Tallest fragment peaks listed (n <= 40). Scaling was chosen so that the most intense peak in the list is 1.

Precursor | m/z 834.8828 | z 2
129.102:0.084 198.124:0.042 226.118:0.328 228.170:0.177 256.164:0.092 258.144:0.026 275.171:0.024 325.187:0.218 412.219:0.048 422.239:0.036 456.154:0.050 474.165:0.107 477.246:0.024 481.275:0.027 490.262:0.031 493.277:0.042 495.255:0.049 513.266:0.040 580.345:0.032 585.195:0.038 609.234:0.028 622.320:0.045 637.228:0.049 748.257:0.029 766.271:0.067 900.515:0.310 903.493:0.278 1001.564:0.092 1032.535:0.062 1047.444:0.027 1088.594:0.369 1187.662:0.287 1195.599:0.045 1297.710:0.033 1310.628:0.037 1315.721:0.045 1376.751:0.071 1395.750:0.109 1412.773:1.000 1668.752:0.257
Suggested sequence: C(+39.99)SKDYEPAIEAFQK - 70%; other - 30%
Neutral mass: 1667.751 Da
Peak labels: y8 (903.493), prec (1668.752), b4 (474.165), y1-H2O (129.102), b6 (766.271), y9 (1032.535), b4-H2O (456.154), b5 (637.228), y5 (622.320), y10 (1195.599), y4 (493.277), y11 (1310.628), y3 (422.239), b6-H2O (748.257), a5 (609.234), b9 (1047.444), y2-NH3 (258.144), y2 (275.171)

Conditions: Sample: Arabidopsis thaliana. Conditions of this sample: strain: Col-0; material: root; treatment: biotin 150 µM, 1 h; extract: streptavidin pull-down of biotinylated proteins. The protease used was trypsin. Instrument of acquisition: Q Exactive HF. Peaks come from MaxQuant's processed lists, in which most multiply charged fragments are given as 1+.